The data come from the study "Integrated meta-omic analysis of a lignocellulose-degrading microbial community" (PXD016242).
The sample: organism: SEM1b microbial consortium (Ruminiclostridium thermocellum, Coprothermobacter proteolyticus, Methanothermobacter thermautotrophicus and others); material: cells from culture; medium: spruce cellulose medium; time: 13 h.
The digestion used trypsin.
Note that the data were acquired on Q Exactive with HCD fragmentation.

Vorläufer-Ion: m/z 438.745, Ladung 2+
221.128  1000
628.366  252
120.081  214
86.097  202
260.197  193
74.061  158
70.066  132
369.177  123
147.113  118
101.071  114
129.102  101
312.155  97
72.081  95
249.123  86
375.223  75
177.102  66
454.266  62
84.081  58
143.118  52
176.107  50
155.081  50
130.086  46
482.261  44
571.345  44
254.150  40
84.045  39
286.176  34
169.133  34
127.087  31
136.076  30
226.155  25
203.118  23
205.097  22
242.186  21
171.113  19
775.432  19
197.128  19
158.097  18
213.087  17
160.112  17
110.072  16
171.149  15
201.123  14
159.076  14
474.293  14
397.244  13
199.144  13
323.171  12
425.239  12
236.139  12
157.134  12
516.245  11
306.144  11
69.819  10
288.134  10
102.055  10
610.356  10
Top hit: TFGPVDIK (confidence 99%)
Modified residues: none | Molecular formula: C41H65N9O12 | Source protein: Signal peptidase I (Cthe_1330, A3DF33) | Protein positions: 147-154 | Taxon: Acetivibrio thermocellus | Neutral mass: 875.475 Da | Residues whose order the peaks leave open: none
Peak labels:
221.128  a2
628.366  y6
120.081  imm F
86.097  imm L/I
260.197  y2
74.061  a1
70.066  imm P
369.177  int. GPVD
147.113  y1
129.102  y1-H2O
312.155  int. PVD
72.081  imm V
249.123  b2
375.223  y3
177.102  int. FG-CO
84.081  imm K-NH3
155.081  int. GP
130.086  y1-NH3
571.345  y5
254.150  int. GPV
286.176  y5++
169.133  int. PV-CO
127.087  int. GP-CO
205.097  int. FG
242.186  y2-H2O
775.432  y7
197.128  int. PV
474.293  y4
425.239  int. PVDI
306.144  b3
288.134  b3-H2O
610.356  y6-H2O